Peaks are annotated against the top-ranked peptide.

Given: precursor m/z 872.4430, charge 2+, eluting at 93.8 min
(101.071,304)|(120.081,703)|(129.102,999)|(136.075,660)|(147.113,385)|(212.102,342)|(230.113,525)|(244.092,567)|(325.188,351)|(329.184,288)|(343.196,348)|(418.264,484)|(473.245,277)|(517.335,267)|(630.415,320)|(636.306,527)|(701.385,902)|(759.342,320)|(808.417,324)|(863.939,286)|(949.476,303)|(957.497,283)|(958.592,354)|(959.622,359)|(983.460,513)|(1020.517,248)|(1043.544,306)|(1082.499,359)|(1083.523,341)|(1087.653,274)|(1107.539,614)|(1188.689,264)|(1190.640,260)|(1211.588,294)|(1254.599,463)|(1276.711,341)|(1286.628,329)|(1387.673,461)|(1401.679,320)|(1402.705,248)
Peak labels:
147.113,y1 +K
701.385,y6
949.476,y8 +TM[+15.9949]
1020.517,y9 +A
1107.539,y10 +S
1254.599,y11 +F
1401.679,y12 +F
808.417,y14++ +TL
230.113,b2 +QT
343.196,b3 +L
129.102,y1-H2O
1043.544,y10-CH4SO
212.102,b2-H2O
325.188,b3-H2O
473.245,b4-NH3
101.071,a1
120.081,imm(F)
Sequence: QTLFFSATM[+15.9949]PSEIQK (0.90)
Mods: oxidation on M9
Elemental formula: C78H122N18O25S
Precursor error: +9.5 ppm
Intensity explained: 48%
Neutral mass: 1742.871 Da
Order not shown by the fragments: T8-M9, P10-Q14
Another precursor seems to contribute: AIHQDAPSYVEQSTESQILVTGIK, 3+, precursor 872.12. Ions: y5 517.335, y9 958.592, b9 983.460, y11 1188.689

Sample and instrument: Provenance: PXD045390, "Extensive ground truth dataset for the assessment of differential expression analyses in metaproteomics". Digestion was done with trypsin. Spectra from Orbitrap Exploris 480, fragmentation method HCD.